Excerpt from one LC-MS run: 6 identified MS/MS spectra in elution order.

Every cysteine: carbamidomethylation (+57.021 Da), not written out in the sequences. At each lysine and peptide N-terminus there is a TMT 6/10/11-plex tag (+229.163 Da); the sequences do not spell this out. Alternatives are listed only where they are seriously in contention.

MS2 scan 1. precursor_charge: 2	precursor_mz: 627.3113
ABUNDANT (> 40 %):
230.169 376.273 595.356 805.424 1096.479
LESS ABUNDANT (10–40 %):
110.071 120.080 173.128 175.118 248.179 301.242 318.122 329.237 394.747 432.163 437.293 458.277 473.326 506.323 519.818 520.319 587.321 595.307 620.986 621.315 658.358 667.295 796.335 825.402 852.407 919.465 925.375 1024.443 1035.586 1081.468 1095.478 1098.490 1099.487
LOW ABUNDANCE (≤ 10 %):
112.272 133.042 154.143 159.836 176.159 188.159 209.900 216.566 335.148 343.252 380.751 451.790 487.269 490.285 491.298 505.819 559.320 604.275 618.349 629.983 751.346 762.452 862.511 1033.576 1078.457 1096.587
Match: VEEAFNCR - 99%
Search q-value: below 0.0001 | Observed mass: 1252.608 Da | Order not shown by the fragments: none
Matched peaks:
120.080 → immonium F
133.042 → immonium C(cam)
175.118 → y1
230.169 → whole tag
301.242 → a1
318.122 → y2-NH3
329.237 → b1
335.148 → y2
432.163 → y3-NH3
458.277 → b2
559.320 → a3
587.321 → b3
658.358 → b4
667.295 → y5
796.335 → y6
805.424 → b5
919.465 → b6
925.375 → y7

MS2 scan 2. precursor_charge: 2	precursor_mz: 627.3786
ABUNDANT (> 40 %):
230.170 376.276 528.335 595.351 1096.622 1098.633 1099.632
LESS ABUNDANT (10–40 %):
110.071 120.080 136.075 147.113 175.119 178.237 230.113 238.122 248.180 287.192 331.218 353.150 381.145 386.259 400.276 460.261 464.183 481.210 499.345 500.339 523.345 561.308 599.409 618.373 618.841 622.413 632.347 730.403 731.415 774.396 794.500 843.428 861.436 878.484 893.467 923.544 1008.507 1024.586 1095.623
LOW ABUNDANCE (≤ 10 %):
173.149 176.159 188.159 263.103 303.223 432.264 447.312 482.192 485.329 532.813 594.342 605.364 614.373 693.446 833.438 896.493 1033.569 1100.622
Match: TETAVFK - 99%
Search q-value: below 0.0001 | Observed mass: 1252.743 Da | Order not shown by the fragments: none
Matched peaks:
120.080 → immonium F
230.170 → whole tag
303.223 → a1
331.218 → b1
376.276 → y1
432.264 → a2
460.261 → b2
523.345 → y2
561.308 → b3
618.373 → precursor-H2O^2+
622.413 → y3
632.347 → b4
693.446 → y4
731.415 → b5
794.500 → y5
878.484 → b6
923.544 → y6

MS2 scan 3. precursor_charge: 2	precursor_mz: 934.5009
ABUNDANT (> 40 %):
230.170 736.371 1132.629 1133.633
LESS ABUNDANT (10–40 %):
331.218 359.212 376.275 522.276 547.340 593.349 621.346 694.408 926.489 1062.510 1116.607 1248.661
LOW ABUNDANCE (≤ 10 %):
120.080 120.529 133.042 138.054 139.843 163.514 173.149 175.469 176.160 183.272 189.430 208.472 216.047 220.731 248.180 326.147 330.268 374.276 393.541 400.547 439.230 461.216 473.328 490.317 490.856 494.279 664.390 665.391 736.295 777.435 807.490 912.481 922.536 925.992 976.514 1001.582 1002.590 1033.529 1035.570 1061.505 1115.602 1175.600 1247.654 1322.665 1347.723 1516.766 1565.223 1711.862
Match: EYVDPNNIFGNK - 99%
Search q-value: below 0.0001 | Observed mass: 1866.987 Da | Order not shown by the fragments: none
Matched peaks:
120.080 → immonium F
230.170 → whole tag
326.147 → int. PNN
331.218 → a1
359.212 → b1
376.275 → y1
439.230 → int. PNNI
490.317 → y2
494.279 → a2
522.276 → b2
547.340 → y3
593.349 → a3
621.346 → b3
694.408 → y4
736.371 → b4
807.490 → y5
925.992 → precursor-NH3^2+
926.489 → precursor-NH3^2+ isotope
1035.570 → y7
1061.505 → b7
1115.602 → y8-NH3
1132.629 → y8
1247.654 → y9

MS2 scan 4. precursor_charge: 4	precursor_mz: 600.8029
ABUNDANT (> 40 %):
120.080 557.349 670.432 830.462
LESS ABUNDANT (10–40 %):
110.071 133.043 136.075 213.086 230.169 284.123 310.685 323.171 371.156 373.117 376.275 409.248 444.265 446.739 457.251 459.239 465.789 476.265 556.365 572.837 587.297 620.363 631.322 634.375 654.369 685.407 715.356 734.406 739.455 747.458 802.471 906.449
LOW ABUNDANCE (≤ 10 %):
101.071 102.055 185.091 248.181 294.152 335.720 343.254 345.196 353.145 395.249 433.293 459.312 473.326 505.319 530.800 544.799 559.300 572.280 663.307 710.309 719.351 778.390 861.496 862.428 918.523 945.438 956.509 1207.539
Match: DGGQQFSEEFQALNPM(ox)K - 99%
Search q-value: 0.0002 | Observed mass: 2399.182 Da | Order not shown by the fragments: S7-E9, F10-Q11, A12-L13, P15-M16
Matched peaks:
101.071 → immonium Q
102.055 → immonium E
120.080 → immonium F
230.169 → whole tag
310.685 → y3^2+
345.196 → b1
376.275 → y1
459.239 → b3
459.312 → y2-CH4SO
556.365 → y3-CH4SO
559.300 → a4
587.297 → b4
620.363 → y3
715.356 → b5
734.406 → y4
830.462 → y5-NH3
862.428 → b6
918.523 → y6
1207.539 → b9

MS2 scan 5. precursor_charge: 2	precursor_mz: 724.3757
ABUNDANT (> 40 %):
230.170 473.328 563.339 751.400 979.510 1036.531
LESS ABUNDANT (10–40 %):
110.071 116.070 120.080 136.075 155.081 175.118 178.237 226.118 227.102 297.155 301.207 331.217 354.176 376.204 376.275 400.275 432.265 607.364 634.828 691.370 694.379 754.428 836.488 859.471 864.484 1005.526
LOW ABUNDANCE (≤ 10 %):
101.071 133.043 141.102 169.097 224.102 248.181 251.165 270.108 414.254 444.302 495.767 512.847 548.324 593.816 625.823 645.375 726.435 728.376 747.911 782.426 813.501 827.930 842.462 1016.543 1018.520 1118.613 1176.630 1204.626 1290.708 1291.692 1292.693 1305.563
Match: AVYMGLDGPAQP - 99%
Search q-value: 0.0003 | Observed mass: 1446.737 Da | Order not shown by the fragments: P9-A10
Matched peaks:
101.071 → immonium Q
116.070 → y1
136.075 → immonium Y
141.102 → int. PA-CO
155.081 → int. GP
169.097 → int. PA
226.118 → y2-H2O
227.102 → y2-NH3
230.170 → whole tag
270.108 → int. DGP
297.155 → y3-H2O
301.207 → b1
354.176 → int. GPAQ
400.275 → b2
563.339 → b3
694.379 → b4
751.400 → b5
836.488 → a6
864.484 → b6
979.510 → b7
1018.520 → b8-H2O
1036.531 → b8
1176.630 → a10
1204.626 → b10

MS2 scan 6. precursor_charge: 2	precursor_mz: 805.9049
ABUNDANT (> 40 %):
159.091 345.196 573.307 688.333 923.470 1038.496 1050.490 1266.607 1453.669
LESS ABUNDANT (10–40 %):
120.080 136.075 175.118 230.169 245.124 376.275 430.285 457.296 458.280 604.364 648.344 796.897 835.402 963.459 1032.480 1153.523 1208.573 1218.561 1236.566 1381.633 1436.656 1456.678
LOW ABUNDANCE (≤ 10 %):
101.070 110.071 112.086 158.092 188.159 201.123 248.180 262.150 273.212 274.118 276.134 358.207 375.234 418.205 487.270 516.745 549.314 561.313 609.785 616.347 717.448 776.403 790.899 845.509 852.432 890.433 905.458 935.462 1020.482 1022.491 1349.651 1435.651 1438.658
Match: DLDDFQSWLSR - 99%
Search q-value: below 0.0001 | Observed mass: 1609.795 Da | Order not shown by the fragments: none
Matched peaks:
101.070 → immonium Q
112.086 → immonium R-NH3
120.080 → immonium F
158.092 → y1-NH3
159.091 → immonium W
175.118 → y1
201.123 → int. LS
230.169 → whole tag
245.124 → y2-NH3
262.150 → y2
274.118 → int. SW
276.134 → int. FQ
345.196 → b1
358.207 → y3-NH3
375.234 → y3
430.285 → a2
458.280 → b2
561.313 → y4
573.307 → b3
648.344 → y5
688.333 → b4
776.403 → y6
796.897 → precursor-H2O^2+
835.402 → b5
905.458 → y7-H2O
923.470 → y7
935.462 → a6
963.459 → b6
1020.482 → y8-H2O
1022.491 → a7
1032.480 → b7-H2O
1038.496 → y8
1050.490 → b7
1153.523 → y9
1208.573 → a8
1218.561 → b8-H2O
1236.566 → b8
1266.607 → y10
1349.651 → b9

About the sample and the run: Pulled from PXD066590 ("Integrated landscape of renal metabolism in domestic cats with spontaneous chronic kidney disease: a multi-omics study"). Sample from Felis catus. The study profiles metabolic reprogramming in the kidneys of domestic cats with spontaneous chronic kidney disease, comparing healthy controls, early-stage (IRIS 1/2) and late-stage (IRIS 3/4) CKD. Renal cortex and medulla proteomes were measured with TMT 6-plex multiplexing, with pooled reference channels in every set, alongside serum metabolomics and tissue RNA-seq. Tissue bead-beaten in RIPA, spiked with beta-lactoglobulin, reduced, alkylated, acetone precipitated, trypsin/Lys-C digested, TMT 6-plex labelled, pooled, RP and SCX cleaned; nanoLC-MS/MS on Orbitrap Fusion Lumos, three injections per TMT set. Sample conditions: material: kidney cortex. Protein digestion was performed with trypsin. The instrument was Orbitrap Fusion Lumos.